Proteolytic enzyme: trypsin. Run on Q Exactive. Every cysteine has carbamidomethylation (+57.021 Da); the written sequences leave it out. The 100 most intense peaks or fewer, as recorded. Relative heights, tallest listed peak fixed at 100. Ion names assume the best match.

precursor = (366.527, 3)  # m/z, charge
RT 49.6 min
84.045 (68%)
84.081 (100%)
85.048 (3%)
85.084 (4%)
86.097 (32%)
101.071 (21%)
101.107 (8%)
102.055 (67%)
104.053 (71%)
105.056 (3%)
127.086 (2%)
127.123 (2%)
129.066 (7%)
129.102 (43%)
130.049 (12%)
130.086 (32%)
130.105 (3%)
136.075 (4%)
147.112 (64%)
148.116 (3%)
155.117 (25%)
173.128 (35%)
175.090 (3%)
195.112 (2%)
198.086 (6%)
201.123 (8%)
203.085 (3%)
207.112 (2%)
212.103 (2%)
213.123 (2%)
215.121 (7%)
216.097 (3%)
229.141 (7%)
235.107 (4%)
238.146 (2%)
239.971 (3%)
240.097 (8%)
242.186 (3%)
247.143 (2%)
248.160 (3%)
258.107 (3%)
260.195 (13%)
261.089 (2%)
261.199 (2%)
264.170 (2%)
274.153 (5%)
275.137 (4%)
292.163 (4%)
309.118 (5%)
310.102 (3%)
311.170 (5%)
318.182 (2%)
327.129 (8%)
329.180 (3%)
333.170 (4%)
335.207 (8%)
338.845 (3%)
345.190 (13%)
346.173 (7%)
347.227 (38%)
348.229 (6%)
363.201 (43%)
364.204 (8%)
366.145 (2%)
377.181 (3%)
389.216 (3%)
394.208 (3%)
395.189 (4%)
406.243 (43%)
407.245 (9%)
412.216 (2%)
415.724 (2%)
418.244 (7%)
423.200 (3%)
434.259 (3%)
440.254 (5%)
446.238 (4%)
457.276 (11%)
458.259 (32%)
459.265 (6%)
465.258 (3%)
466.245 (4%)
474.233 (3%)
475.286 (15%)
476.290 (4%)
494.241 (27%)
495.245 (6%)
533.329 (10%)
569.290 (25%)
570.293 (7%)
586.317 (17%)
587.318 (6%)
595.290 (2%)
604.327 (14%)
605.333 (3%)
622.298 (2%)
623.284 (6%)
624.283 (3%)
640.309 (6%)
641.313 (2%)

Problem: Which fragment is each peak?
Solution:
84.081	imm K-NH3
104.053	imm M
84.045	imm E-H2O
102.055	imm E
147.112	y1
129.102	y1-H2O
363.201	b3
347.227	y3
173.128	internal SI-CO
86.097	imm L/I
130.086	y1-NH3
458.259	y4-NH3
494.241	b4
101.071	imm Q
586.317	y5-H2O
475.286	y4
604.327	y5
345.190	b3-H2O
260.195	y2
457.276	y4-H2O
364.204	b3 13C
101.107	a1
335.207	a3
240.097	internal EQ-H2O
201.123	internal SI
346.173	b3-NH3
229.141	y4-H2O^2
623.284	b5
587.318	y5-H2O 13C
198.086	internal QS-H2O
495.245	b4 13C
459.265	y4-NH3 13C
348.229	y3 13C
274.153	b2-H2O
311.170	internal QSI-H2O
136.075	imm Y
235.107	internal YA
466.245	a4
395.189	y7-NH3^2
275.137	b2-NH3
292.163	b2
85.084	imm K-NH3 13C
476.290	y4 13C
148.116	y1 13C
605.333	y5 13C
216.097	internal QS
105.056	imm M 13C
242.186	y2-H2O
130.105	y1-H2O 13C
624.283	b5 13C
175.090	internal AM-CO
329.180	internal QSI
85.048	imm E-H2O 13C
258.107	internal EQ
203.085	internal AM
366.145	internal YAM
264.170	a2
595.290	a5
207.112	internal YA-CO
261.089	internal ME
238.146	y4^2
261.199	y2 13C

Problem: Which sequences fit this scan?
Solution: KYAMEQSIK
Posterior probability: 99%

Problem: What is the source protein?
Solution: Poly(U)-binding-splicing factor PUF60 (PUF60, Q9UHX1, Homo sapiens), residues 72 to 80 (shared; other genes: 1).

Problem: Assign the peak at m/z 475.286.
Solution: For m/z 475.286, the assignment is y4: the last 4 residues (QSIK), charge 1+.

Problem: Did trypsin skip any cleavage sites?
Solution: 1, C-terminal to K1.